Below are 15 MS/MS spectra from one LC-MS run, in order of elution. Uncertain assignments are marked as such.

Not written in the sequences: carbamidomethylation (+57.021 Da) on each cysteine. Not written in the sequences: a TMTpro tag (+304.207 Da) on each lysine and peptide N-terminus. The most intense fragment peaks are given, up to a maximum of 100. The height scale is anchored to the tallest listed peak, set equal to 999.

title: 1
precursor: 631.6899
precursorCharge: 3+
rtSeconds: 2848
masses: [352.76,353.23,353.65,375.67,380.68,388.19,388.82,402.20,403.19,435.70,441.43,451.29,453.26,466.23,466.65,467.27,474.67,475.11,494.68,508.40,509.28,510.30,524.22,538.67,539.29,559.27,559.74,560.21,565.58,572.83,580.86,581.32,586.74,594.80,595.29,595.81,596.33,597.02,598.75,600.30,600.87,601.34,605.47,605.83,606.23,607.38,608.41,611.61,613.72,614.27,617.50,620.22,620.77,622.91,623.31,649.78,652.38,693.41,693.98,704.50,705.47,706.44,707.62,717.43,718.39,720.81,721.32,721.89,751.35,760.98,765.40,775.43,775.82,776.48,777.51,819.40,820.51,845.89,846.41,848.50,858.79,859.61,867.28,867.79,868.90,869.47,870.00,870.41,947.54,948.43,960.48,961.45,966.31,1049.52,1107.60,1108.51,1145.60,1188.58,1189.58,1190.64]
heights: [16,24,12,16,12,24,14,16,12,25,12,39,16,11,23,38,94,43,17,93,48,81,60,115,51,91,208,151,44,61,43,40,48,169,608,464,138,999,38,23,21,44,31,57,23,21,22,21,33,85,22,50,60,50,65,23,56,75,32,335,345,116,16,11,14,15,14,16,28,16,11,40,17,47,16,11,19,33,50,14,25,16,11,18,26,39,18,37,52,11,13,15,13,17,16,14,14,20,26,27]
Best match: TPYHENAAPVGK at M+1 (prob. 0.85) or TPYHEN(deam)AAPVGK (prob. 0.05)
Identified fragments (top candidate): 451.29 y1, 508.40 y2, 559.74 b7^2+, 595.29 b8^2+, 614.27 y9^2+, 704.50 y4, 846.41 y6

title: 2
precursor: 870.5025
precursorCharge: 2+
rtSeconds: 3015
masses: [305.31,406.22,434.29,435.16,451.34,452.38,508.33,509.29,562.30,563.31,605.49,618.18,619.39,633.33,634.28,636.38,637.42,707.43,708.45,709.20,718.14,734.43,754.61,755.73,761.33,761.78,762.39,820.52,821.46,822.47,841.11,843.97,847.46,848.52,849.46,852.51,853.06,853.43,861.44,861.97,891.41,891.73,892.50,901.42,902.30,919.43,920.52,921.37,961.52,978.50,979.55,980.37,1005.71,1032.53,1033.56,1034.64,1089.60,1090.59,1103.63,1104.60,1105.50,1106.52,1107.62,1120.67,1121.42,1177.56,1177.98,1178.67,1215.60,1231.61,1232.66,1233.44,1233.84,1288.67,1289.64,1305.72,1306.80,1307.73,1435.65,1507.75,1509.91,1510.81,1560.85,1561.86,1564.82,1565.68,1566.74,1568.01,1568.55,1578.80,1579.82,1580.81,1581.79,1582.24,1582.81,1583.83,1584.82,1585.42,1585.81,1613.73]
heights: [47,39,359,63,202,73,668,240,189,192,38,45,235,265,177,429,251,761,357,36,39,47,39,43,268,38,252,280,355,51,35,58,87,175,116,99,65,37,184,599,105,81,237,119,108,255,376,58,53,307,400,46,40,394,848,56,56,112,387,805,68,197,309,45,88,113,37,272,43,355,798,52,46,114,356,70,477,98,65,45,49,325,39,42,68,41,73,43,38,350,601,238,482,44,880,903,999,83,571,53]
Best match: EQAQSALAQGK at M+1 (prob. 0.98)
Identified fragments: 406.22 a1, 434.29 b1, 435.16 b1 iso1, 451.34 y1, 452.38 y1 iso1, 508.33 y2, 509.29 y2 iso1, 562.30 b2, 605.49 a3, 619.39 y3-NH3, 633.33 b3, 636.38 y3, 707.43 y4, 708.45 y4 iso1, 761.33 b4, 820.52 y5, 848.52 b5, 849.46 b5 iso1, 861.97 precursor-NH3^2+, 891.73 y6, 901.42 b6-H2O, 919.43 b6, 961.52 y7-NH3, 978.50 y7, 1032.53 b7, 1089.60 y8-NH3, 1103.63 b8, 1106.52 y8, 1177.56 y9, 1231.61 b9, 1288.67 b10, 1305.72 y10

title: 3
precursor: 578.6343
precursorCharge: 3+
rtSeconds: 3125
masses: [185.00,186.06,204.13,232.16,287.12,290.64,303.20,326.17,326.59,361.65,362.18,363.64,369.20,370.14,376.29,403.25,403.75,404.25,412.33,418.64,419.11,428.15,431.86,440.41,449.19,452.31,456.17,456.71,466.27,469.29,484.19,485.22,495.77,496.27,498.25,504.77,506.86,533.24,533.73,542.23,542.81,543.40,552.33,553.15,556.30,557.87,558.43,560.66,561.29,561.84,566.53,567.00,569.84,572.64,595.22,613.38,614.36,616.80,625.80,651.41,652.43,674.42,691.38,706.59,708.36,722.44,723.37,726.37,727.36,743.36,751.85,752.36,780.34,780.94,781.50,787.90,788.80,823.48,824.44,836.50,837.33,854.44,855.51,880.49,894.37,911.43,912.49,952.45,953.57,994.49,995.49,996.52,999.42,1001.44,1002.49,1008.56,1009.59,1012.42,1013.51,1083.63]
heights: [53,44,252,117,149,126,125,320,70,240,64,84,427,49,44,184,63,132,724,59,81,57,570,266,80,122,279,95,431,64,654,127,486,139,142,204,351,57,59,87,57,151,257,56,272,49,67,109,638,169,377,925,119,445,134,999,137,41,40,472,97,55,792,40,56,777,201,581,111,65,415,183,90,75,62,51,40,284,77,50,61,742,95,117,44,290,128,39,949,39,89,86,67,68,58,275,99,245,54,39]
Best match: FQAATGQLEN(deam)HGR (prob. 0.98)
Identified fragments: 232.16 y2, 363.64 y6^2+, 369.20 y3, 370.14 y3 iso1, 431.86 b6-H2O^2+, 452.31 b1, 456.17 y8^2+, 466.27 y4-H2O, 484.19 y4, 485.22 y4 iso1, 495.77 b7-H2O^2+, 504.77 b7^2+, 506.86 y9^2+, 542.23 y10^2+, 552.33 a2 or b8-H2O^2+, 561.29 b8^2+, 572.64 precursor-H2O^3+, 613.38 y5, 614.36 y5 iso1, 651.41 b3, 652.43 b3 iso1, 674.42 b10-H2O^2+, 708.36 y6-H2O, 722.44 b4, 723.37 b4 iso1, 726.37 y6, 727.36 y6 iso1, 751.85 b11^2+, 780.34 b12^2+, 823.48 b5, 824.44 b5 iso1, 854.44 y7, 855.51 y7 iso1, 880.49 b6, 911.43 y8, 912.49 y8 iso1, 994.49 y9-H2O, 995.49 y9-NH3, 1008.56 b7, 1009.59 b7 iso1, 1012.42 y9, 1013.51 y9 iso1, 1083.63 y10

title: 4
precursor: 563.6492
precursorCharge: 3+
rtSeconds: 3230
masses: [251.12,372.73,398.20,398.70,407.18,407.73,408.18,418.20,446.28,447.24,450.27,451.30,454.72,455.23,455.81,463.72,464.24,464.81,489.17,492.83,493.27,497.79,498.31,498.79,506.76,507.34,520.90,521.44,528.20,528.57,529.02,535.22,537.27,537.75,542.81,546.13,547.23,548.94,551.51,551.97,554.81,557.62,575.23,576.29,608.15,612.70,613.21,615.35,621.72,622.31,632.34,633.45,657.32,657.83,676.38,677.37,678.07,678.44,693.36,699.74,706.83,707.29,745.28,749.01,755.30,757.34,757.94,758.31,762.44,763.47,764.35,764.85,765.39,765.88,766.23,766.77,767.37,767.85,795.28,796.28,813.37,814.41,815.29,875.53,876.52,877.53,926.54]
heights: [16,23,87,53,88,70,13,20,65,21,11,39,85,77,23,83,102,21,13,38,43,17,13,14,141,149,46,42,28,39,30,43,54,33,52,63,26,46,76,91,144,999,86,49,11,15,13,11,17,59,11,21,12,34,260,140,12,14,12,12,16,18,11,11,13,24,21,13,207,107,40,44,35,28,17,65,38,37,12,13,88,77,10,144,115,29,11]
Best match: LQSELHTEAVTR at M+1 (prob. 0.99)
Identified fragments: 398.20 y7-H2O^2+, 407.18 y7^2+, 446.28 y4, 447.24 y4 iso1, 454.72 y8-H2O^2+, 464.24 y8^2+, 506.76 b6^2+, 575.23 y5, 633.45 b3, 676.38 y6, 677.37 y6 iso1, 762.44 b4, 763.47 b4 iso1, 813.37 y7, 875.53 b5

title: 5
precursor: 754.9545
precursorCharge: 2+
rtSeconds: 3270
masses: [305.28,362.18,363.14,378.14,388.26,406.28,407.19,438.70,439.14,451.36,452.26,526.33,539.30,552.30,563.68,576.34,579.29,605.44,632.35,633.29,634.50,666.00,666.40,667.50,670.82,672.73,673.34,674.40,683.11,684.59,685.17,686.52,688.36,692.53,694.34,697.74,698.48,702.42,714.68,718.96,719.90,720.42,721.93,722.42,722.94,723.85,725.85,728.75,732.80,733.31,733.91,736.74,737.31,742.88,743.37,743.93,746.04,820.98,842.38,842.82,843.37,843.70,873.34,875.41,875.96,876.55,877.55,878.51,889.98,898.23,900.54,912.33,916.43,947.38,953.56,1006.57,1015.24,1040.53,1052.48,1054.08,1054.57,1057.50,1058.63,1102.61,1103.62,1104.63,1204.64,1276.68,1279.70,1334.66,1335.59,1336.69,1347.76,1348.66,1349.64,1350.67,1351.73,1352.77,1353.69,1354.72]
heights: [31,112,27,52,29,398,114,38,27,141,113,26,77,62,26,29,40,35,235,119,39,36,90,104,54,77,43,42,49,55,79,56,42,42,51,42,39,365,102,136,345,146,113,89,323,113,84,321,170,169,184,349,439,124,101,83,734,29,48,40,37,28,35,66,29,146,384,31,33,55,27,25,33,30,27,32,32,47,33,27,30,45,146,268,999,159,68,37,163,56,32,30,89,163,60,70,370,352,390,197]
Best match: TPEPLSQK at M+1 (prob. 0.40)
Identified fragments: 378.14 a1, 406.28 b1, 407.19 b1 iso1, 451.36 y1, 579.29 y2, 632.35 b3, 633.29 b3 iso1, 666.40 y3, 842.38 b5, 876.55 y5, 1040.53 b7-NH3, 1057.50 b7, 1102.61 y7

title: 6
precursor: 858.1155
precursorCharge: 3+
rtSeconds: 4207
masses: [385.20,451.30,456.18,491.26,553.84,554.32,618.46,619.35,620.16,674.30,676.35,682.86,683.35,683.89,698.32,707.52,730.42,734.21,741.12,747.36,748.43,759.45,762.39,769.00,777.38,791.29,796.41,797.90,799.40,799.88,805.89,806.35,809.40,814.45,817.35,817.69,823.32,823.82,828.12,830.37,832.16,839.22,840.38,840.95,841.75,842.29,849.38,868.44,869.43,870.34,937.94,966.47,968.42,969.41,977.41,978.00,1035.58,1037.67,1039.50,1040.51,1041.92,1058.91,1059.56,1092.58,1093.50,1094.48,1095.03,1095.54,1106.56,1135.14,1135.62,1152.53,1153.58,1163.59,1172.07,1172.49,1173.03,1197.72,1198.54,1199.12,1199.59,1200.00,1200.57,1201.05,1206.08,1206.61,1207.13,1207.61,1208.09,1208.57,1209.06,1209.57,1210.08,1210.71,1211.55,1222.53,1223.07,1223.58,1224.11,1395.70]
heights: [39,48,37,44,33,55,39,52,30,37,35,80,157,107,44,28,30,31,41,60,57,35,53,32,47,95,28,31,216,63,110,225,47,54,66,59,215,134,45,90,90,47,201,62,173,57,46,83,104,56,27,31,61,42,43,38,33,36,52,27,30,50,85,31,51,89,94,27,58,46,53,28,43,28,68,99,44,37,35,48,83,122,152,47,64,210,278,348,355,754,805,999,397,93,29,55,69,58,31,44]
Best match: GEQWSAEDEEAFKAPIR at M+1 (prob. 0.85)
Identified fragments: 385.20 y3, 491.26 b2, 618.46 y8^2+, 619.35 b3, 683.35 y9^2+, 840.38 y12^2+, 1035.58 y6, 1092.58 b7, 1094.48 b14^2+, 1199.59 b16^2+, 1207.61 b8

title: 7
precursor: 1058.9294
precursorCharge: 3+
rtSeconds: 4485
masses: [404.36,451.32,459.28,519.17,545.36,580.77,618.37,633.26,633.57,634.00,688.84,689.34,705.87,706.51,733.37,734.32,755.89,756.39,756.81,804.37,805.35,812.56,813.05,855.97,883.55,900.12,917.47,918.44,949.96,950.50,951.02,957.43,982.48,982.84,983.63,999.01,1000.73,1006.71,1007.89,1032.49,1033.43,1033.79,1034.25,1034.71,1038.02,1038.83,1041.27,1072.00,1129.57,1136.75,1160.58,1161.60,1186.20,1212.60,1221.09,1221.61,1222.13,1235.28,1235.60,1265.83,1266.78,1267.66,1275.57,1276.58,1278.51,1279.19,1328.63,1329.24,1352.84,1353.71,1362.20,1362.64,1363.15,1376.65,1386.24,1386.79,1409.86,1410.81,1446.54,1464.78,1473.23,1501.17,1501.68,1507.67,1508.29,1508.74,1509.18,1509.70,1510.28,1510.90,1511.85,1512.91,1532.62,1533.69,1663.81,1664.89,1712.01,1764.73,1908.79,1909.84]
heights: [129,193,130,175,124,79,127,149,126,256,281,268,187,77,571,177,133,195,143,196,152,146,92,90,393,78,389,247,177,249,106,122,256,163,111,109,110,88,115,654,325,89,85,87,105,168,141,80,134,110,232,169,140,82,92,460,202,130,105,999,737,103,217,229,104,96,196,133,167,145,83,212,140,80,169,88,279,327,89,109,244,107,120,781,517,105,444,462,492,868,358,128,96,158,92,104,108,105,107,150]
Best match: VDVDALDGADTSSITGSPSVVKK at M+1 (prob. 0.99)
Identified fragments: 404.36 b1, 451.32 y1, 580.77 b9^2+, 618.37 b3, 633.57 y6^2+, 688.84 b11^2+, 733.37 b4, 734.32 b4 iso1, 755.89 y9^2+, 804.37 b5, 812.56 y10^2+, 855.97 y11^2+, 883.55 y2, 917.47 b6, 918.44 b6 iso1, 950.50 y13^2+, 1007.89 y14^2+, 1032.49 b7, 1033.43 b7 iso1, 1038.02 b19-H2O^2+, 1072.00 y16^2+, 1129.57 y17^2+, 1160.58 b9, 1161.60 b9 iso1, 1221.61 y19^2+, 1265.83 y6, 1266.78 y6 iso1, 1275.57 b10, 1279.19 y20^2+, 1352.84 y7, 1353.71 y7 iso1, 1362.20 b22^2+, 1376.65 b11, 1386.24 y22^2+, 1409.86 y8, 1510.90 y9, 1511.85 y9 iso1, 1663.81 b14, 1664.89 b14 iso1

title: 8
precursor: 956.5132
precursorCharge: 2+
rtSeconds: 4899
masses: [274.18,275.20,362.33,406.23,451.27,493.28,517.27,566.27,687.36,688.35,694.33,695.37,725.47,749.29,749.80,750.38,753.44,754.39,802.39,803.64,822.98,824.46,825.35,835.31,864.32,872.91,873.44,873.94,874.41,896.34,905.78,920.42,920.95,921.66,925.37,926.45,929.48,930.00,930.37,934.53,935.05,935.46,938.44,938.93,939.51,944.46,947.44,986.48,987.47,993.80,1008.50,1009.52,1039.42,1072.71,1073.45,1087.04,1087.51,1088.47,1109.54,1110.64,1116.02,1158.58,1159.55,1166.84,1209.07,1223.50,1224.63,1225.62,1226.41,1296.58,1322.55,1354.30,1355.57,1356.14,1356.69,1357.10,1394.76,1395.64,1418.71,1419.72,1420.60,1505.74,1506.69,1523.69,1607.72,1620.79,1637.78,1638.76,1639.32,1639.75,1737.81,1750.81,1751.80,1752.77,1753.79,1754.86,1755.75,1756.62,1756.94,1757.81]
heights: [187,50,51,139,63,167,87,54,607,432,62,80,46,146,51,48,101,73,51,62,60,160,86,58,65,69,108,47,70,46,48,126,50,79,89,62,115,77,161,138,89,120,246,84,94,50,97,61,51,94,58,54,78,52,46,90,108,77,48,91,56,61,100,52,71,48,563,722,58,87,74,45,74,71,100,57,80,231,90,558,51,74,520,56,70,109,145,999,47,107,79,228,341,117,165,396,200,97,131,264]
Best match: TSPYATLADAVGADVR at M+1 (prob. 0.99)
Identified fragments: 274.18 y2, 406.23 b1, 493.28 b2, 517.27 y5, 687.36 y7, 725.47 a4, 753.44 b4, 802.39 y8, 824.46 b5, 825.35 b5 iso1, 873.44 y9, 925.37 b6, 926.45 b6 iso1, 986.48 y10, 1087.51 y11, 1088.47 y11 iso1, 1109.54 b8, 1158.58 y12, 1224.63 b9, 1394.76 b11, 1418.71 y14, 1505.74 y15, 1637.78 b14

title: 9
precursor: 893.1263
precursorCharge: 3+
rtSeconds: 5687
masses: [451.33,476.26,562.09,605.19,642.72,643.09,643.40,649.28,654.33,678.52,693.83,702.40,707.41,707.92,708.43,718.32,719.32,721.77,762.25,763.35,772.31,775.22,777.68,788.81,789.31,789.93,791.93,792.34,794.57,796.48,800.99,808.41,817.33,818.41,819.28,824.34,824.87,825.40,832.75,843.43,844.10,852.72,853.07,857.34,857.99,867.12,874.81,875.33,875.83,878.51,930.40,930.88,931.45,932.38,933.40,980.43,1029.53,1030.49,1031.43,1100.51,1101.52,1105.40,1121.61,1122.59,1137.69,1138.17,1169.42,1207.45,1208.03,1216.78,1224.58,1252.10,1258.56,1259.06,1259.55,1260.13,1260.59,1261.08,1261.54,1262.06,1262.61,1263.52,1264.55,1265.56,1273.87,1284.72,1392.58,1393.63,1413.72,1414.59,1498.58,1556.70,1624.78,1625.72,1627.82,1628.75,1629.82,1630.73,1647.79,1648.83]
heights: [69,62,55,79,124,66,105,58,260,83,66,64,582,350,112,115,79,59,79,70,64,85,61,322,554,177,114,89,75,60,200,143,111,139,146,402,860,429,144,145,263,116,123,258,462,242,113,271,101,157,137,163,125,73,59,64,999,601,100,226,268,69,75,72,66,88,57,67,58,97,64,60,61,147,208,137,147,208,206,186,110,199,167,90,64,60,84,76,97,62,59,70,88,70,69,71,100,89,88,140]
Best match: VRDFWLYEYAPDVLETEAR at M+1 (prob. 0.99)
Identified fragments: 476.26 y4, 605.19 y5, 642.72 b7^2+, 707.41 b8^2+, 718.32 y6, 789.31 b9^2+, 817.33 y7, 824.87 b10^2+, 930.88 b12^2+, 1029.53 y9, 1030.49 y9 iso1, 1100.51 y10, 1101.52 b15^2+, 1121.61 b6, 1263.52 y11, 1264.55 y11 iso1, 1284.72 b7, 1392.58 y12, 1393.63 y12 iso1, 1413.72 b8, 1414.59 b8 iso1, 1629.82 b10-H2O, 1630.73 b10-H2O iso1, 1647.79 b10

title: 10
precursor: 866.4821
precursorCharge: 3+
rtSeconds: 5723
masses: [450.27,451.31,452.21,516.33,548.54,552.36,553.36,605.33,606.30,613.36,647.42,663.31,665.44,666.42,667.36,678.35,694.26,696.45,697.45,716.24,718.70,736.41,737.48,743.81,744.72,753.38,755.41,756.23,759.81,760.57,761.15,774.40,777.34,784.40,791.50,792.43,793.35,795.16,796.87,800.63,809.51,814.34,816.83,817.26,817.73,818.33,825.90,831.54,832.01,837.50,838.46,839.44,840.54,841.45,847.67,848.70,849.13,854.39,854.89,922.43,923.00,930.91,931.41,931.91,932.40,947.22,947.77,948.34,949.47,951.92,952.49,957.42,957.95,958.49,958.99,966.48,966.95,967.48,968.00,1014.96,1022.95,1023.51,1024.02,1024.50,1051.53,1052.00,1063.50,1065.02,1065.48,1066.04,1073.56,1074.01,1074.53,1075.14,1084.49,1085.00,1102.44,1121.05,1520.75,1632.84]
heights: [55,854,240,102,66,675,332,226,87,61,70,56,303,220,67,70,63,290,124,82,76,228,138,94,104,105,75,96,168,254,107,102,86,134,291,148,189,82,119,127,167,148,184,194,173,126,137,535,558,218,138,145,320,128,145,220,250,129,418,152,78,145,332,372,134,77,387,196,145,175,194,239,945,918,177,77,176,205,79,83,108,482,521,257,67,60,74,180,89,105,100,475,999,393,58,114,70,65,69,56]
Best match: SLTANPSDAEDLLQTALTK at M+1 (prob. 0.55) or SLTAN(deam)PSDAEDLLQTALTK (prob. 0.40)
Identified fragments (top candidate): 451.31 y1, 452.21 y1 iso1, 552.36 y2, 553.36 y2 iso1, 647.42 y3-H2O, 665.44 y3, 694.26 b11-H2O^2+, 736.41 y4, 737.48 y4 iso1, 759.81 b12^2+, 774.40 b5-NH3, 791.50 b5, 792.43 b5 iso1, 837.50 y5, 838.46 y5 iso1, 854.89 y13^2+, 931.41 b15^2+, 958.49 b7-NH3, 966.95 b16^2+, 1023.51 b17^2+, 1074.01 b18^2+

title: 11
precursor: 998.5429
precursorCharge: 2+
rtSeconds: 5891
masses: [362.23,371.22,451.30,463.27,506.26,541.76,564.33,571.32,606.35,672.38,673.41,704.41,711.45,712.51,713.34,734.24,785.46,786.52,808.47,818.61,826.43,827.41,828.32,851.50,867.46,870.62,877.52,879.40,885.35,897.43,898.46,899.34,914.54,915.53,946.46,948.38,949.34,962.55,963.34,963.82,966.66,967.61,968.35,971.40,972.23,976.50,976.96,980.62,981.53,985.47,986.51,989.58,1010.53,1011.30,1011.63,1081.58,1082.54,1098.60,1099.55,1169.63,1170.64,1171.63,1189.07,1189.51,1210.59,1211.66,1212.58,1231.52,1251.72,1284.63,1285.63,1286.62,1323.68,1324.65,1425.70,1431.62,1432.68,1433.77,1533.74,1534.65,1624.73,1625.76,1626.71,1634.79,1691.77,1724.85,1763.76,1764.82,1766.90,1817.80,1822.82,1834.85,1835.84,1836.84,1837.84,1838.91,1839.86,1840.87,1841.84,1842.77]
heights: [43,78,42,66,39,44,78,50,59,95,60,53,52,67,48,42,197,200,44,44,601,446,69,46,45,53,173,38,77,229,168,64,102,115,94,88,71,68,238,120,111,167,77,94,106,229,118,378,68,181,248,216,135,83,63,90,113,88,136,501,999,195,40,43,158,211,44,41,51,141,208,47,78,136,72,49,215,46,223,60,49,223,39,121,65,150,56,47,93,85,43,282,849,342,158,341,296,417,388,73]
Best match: GTTFDAIAELTAEVPR at M+1 (prob. 0.99)
Identified fragments: 362.23 b1, 371.22 y3, 463.27 b2, 564.33 b3, 571.32 y5, 672.38 y6, 711.45 b4, 785.46 y7, 808.47 b5-H2O, 826.43 b5, 879.40 b6-H2O, 897.43 b6, 898.46 b6 iso1, 914.54 y8, 967.61 y9-H2O, 985.47 y9, 1010.53 b7, 1081.58 b8, 1098.60 y10, 1169.63 y11, 1210.59 b9, 1284.63 y12, 1323.68 b10, 1431.62 y13, 1624.73 b13

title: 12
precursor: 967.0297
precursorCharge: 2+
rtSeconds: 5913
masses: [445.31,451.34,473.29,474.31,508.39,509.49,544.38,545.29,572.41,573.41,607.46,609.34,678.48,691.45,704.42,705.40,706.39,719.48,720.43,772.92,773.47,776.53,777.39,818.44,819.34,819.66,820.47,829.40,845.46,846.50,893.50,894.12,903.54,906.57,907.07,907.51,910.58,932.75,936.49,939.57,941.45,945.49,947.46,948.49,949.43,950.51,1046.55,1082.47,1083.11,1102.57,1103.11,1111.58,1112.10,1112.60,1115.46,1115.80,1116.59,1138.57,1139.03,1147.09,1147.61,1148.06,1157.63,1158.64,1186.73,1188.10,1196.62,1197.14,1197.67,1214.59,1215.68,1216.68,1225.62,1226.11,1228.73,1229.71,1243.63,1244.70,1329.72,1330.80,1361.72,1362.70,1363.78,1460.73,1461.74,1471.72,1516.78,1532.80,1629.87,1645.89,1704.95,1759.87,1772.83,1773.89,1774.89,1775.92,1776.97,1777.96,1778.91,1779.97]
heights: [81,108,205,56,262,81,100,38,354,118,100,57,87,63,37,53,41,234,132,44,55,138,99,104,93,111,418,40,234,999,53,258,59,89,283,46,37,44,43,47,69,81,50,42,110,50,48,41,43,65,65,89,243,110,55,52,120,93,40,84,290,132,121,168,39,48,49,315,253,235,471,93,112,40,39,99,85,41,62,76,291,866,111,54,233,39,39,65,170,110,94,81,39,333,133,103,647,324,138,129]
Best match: PAVFGPLELTWENR (prob. 0.90)
Identified fragments: 445.31 a2, 473.29 b2, 544.38 a3, 572.41 b3, 573.41 b3 iso1, 691.45 a4, 705.40 y5, 719.48 b4, 720.43 b4 iso1, 776.53 b5, 818.44 y6, 845.46 a6, 947.46 y7, 1115.80 b8, 1157.63 y9, 1196.62 y10-H2O, 1214.59 y10, 1228.73 b9, 1329.72 b10, 1361.72 y11, 1460.73 y12

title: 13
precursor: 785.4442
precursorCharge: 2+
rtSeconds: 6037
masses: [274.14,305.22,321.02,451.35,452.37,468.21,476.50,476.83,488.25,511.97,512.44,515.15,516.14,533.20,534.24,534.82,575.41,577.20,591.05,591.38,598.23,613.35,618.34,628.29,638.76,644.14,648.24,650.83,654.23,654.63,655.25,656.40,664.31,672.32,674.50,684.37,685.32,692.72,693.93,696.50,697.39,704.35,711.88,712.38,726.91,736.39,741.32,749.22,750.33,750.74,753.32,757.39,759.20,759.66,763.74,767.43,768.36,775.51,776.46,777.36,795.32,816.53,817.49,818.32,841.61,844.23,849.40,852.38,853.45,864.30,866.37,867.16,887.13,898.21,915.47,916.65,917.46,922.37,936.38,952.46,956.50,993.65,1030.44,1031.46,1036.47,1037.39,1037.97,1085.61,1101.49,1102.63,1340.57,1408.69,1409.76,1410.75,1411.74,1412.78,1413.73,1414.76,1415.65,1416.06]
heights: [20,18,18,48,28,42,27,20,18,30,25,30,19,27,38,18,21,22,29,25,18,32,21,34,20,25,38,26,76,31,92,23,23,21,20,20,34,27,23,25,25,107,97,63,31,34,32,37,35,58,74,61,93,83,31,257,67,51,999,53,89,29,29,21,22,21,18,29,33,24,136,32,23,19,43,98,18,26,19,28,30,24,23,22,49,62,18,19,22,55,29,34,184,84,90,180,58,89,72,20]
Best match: YADVVVAMLAGR at M+1 (prob. 0.50)
Identified fragments: 468.21 b1, 618.34 y6, 654.23 b3, 753.32 b4, 816.53 y8, 852.38 b5, 915.47 y9, 1030.44 y10, 1101.49 y11

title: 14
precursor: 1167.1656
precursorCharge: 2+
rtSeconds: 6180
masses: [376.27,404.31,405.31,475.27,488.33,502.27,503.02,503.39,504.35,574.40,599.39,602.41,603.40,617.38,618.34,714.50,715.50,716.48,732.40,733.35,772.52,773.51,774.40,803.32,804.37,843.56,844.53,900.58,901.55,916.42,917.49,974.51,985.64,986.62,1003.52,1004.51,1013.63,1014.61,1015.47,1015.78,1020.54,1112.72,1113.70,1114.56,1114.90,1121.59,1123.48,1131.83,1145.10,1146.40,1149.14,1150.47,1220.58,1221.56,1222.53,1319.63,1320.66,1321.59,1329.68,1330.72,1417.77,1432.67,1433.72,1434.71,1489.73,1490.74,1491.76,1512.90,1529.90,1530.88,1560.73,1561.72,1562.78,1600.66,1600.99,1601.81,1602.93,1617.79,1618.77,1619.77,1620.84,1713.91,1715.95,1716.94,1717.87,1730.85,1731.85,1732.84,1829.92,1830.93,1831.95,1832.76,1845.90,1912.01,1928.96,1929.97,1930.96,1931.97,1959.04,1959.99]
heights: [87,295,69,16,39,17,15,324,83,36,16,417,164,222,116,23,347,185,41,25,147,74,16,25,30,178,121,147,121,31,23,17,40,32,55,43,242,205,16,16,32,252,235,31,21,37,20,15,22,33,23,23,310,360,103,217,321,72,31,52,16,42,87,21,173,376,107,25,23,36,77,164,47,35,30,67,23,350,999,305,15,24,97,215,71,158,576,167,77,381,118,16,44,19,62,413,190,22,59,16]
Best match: VVVIGAGIVGCSLADELTVR at M+1 (prob. 0.99)
Identified fragments: 376.27 a1, 404.31 b1, 405.31 b1 iso1, 488.33 y4, 503.39 b2, 504.35 b2 iso1, 574.40 a3, 599.39 y5-H2O, 602.41 b3, 603.40 b3 iso1, 617.38 y5, 618.34 y5 iso1, 714.50 y6-H2O, 715.50 b4, 716.48 b4 iso1, 732.40 y6, 733.35 y6 iso1, 772.52 b5, 773.51 b5 iso1, 803.32 y7, 843.56 b6, 844.53 b6 iso1, 900.58 b7, 916.42 y8, 917.49 y8 iso1, 985.64 a8, 1003.52 y9, 1004.51 y9 iso1, 1013.63 b8, 1112.72 b9, 1220.58 y11, 1319.63 y12, 1329.68 b11, 1432.67 y13, 1489.73 y14, 1512.90 b13-NH3, 1529.90 b13, 1560.73 y15, 1600.99 b14, 1617.79 y16, 1713.91 y17-NH3, 1715.95 b15, 1730.85 y17, 1829.92 y18, 1912.01 y19-NH3, 1928.96 y19

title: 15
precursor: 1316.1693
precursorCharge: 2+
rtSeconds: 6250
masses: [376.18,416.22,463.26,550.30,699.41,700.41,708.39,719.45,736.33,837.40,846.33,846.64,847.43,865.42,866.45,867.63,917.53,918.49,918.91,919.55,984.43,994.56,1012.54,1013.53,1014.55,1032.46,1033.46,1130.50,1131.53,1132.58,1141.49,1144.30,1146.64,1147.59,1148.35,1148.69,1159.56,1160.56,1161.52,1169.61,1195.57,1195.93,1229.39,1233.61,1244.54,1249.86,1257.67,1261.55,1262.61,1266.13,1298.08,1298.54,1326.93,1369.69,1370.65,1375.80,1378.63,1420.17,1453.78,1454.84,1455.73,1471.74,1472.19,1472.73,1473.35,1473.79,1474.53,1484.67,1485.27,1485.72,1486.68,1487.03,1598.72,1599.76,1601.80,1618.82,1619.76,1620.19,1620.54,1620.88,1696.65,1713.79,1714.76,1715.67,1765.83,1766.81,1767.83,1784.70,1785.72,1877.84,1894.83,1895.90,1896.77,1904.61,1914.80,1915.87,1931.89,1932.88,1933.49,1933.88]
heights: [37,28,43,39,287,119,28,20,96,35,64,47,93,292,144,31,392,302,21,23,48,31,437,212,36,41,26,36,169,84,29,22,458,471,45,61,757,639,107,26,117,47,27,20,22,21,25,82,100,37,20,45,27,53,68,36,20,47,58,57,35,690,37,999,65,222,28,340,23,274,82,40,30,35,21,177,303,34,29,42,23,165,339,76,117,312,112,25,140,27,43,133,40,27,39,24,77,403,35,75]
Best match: ASSWEFFPLDN(deam)DAFPSVGLAR (prob. 0.85) or ASSWEFFPLDNDAFPSVGLAR at M+1 (prob. 0.05)
Identified fragments (top candidate): 376.18 b1, 416.22 y4, 463.26 b2, 550.30 b3, 699.41 y7, 700.41 y7 iso1, 708.39 a4, 736.33 b4, 837.40 a5, 846.33 y8, 847.43 b5-H2O, 865.42 b5, 866.45 b5 iso1, 917.53 y9, 984.43 a6, 994.56 b6-H2O, 1012.54 b6, 1013.53 b6 iso1, 1130.50 y11-NH3, 1131.53 a7, 1141.49 b7-H2O, 1147.59 y11, 1159.56 b7, 1160.56 b7 iso1, 1244.54 y12-H2O, 1262.61 y12, 1369.69 b9, 1375.80 y13, 1472.73 y14, 1484.67 b10, 1599.76 b11, 1601.80 y15-H2O, 1619.76 y15, 1714.76 b12, 1715.67 b12 iso1, 1766.81 y16, 1785.72 b13, 1877.84 y17-H2O, 1895.90 y17, 1896.77 y17 iso1, 1914.80 b14-H2O, 1932.88 b14

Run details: The origin of the sample is Streptomyces formicae. Experimental condition: material: whole-cell biomass; medium: SFM agar; time: 5 days growth. The peptides come from proteins digested with trypsin. Which instrument and fragmentation? Orbitrap Eclipse and CID. MS2 resolution: low (0.5 m/z tolerance).